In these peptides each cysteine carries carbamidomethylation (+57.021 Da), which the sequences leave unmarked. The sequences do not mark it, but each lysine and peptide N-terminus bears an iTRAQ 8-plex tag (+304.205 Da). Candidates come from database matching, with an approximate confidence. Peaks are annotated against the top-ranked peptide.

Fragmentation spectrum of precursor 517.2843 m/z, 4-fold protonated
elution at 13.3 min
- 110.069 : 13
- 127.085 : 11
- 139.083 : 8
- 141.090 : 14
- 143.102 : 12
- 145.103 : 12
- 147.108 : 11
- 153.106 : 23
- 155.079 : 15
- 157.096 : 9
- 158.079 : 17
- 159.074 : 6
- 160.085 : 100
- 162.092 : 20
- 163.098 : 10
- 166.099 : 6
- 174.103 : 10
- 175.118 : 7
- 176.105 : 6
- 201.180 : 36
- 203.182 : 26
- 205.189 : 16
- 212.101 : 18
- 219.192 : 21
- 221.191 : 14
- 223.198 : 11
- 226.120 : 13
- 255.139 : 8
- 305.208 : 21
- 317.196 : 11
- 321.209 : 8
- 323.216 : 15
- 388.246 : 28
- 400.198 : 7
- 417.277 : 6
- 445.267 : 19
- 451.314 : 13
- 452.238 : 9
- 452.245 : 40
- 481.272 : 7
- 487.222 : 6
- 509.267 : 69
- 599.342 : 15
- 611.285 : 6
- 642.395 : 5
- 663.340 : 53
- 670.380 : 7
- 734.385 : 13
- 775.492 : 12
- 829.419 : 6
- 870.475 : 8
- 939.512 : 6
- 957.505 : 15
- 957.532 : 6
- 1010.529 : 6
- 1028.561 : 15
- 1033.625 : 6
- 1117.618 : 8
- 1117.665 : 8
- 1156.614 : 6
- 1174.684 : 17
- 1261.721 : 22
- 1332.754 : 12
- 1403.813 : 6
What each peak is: 451.314 [y1], 775.492 [y4], 388.246 [y4²⁺], 1117.665 [y7], 1174.684 [y8], 1261.721 [y9], 1332.754 [y10], 1403.813 [y11], 452.245 [b1], 509.267 [b2], 663.340 [b4], 734.385 [b5], 445.267 [b2-CH4SO], 599.342 [b4-CH4SO], 670.380 [b5-CH4SO], 481.272 [a2], 212.101 [int(GPG)], 226.120 [int(PGA)]
Interpretation: M[Oxidation]GPGAASGGERPNLK (99%)
Modified residues: oxidation on M1
Formula: C73[13C]14H148N26[15N]2O27S
Mass error: -5.7 ppm
Explained intensity: 38%
Cleavages seen: 9 of 14
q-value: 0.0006
Protein match: Ras-related protein Rab-1B (Rab1b, Q9D1G1)

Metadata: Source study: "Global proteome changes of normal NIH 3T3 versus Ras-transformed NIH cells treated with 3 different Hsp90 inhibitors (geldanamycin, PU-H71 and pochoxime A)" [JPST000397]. The biological material was derived from Mus musculus. Experimental condition: material: cultured fibroblast cells; time: 24 h treatment; medium: DMEM with 10% fetal bovine serum; mixed in run: normal NIH-3T3 and Ras-transformed NIH-3T3 cells treated with vehicle (DMSO), geldanamycin, PU-H71 or pochoxime A. Proteins were digested with trypsin. The mass spectrometer was TripleTOF 5600.